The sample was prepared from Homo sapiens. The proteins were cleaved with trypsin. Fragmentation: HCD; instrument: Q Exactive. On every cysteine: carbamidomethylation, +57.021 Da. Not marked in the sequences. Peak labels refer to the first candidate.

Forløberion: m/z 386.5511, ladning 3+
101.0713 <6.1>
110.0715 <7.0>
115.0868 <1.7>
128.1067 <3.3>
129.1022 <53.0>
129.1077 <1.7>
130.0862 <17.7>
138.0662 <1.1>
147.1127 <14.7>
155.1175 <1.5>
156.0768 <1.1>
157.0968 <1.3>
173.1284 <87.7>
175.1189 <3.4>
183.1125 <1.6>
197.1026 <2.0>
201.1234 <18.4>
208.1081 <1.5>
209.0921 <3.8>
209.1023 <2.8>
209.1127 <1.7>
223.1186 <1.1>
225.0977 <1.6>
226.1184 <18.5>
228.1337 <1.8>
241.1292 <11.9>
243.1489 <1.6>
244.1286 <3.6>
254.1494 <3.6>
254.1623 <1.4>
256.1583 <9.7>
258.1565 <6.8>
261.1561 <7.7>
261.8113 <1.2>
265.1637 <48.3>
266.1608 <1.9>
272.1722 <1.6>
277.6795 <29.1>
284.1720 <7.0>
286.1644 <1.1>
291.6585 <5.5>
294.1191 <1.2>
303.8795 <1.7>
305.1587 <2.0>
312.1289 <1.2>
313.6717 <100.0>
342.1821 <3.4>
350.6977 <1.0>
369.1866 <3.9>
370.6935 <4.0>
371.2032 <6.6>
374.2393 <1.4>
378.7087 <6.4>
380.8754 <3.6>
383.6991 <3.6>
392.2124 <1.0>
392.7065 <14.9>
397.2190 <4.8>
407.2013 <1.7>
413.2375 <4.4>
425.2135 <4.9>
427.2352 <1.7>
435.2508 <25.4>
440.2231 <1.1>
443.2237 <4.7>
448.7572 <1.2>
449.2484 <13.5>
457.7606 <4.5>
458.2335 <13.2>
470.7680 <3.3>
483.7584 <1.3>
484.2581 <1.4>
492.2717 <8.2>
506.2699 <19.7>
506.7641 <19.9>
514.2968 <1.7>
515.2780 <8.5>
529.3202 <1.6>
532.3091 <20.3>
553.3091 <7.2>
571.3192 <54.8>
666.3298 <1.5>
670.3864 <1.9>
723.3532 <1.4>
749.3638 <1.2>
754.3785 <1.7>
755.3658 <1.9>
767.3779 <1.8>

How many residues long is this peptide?
Residue count: 10.

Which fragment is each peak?
147.1127: y1+ +K
261.1561: y2+ +N
374.2393: y3+ +L
532.3091: y5+ +GT
258.1565: b2+ +TR
256.1583: b4++ +PR
313.6717: b5++ +N(+0.98)
342.1821: b6++ +G
392.7065: b7++ +T
449.2484: b8++ +L
506.2699: b9++ +N
129.1022: y1-H2O+
130.0862: y1-NH3+
244.1286: y2-NH3+
514.2968: y5-H2O+
515.2780: y5-NH3+
241.1292: b2-NH3+
305.1587: b5-NH3++
666.3298: b6-NH3+
767.3779: b7-NH3+
383.6991: b7-H2O++
380.8754: precursor-NH3+++
369.1866: int(PRN(+0.98))

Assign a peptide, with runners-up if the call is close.
TRPRN(+0.98)GTLNK
ID confidence: almost certain
Runners-up: -

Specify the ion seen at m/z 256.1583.
At m/z 256.1583 the ion is b4++, which denotes the first 4 residues (TRPR), charge 2+.

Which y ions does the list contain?
y1, y2, y3 and y5.

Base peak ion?
The ion observed at m/z 313.6717 is b5++. It represents the first 5 residues (TRPRN), charge 2+.

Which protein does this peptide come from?
Scaffold protein ILK (ILK, Q13418), residues 175 to 184.